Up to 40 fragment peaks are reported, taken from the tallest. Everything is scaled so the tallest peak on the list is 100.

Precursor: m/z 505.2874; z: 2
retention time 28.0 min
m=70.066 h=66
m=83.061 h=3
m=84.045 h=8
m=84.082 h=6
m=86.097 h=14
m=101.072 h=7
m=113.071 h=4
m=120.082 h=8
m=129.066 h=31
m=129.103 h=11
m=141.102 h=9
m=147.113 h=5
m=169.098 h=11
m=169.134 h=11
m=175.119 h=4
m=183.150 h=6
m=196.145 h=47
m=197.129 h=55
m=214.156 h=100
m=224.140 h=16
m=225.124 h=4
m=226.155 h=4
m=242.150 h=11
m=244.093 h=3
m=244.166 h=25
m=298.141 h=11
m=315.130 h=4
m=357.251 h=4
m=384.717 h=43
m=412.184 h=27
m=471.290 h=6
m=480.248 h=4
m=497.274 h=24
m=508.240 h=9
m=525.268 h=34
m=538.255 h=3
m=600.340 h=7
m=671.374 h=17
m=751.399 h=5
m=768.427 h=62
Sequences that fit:
  QIPAENLPK: 99%
Modified residues: none
Molecular formula: C45H76N12O14
Theoretical neutral mass: 1008.5604 Da
Precursor mass error: -0.1 ppm
Bond coverage: 7 of 8
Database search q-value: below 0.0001
Species: Gibberella zeae
Matched peaks: y1 +K (147.11) | y2 +P (244.17) | y3 +L (357.25) | y4 +N (471.29) | y5 +E (600.34) | y6 +A (671.37) | y7 +P (768.43) | y7++ (384.72) | b2 +QI (242.15) | y1-H2O (129.10) | y2-H2O (226.16) | y7-NH3 (751.40) | b2-H2O (224.14) | b2-NH3 (225.12) | a1 (101.07) | a2 (214.16) | internal PA-CO (141.10) | internal PA (169.10) | internal EN (244.09) | internal PAE (298.14) | internal AEN (315.13) | internal PAEN (412.18) | internal PAENL (525.27) | imm. P (70.07) | imm. E-H2O (84.05) | imm. K-NH3 (84.08) | imm. L/I (86.10)

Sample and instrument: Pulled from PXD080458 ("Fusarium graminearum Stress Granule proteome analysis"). Sample: Fusarium graminearum. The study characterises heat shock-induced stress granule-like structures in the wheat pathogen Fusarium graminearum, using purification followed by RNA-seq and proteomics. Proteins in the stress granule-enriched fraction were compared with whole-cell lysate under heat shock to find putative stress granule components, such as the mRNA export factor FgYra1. Sample details: extract: stress granule-enriched fraction. The protease here was trypsin. The measurements were made on Q Exactive.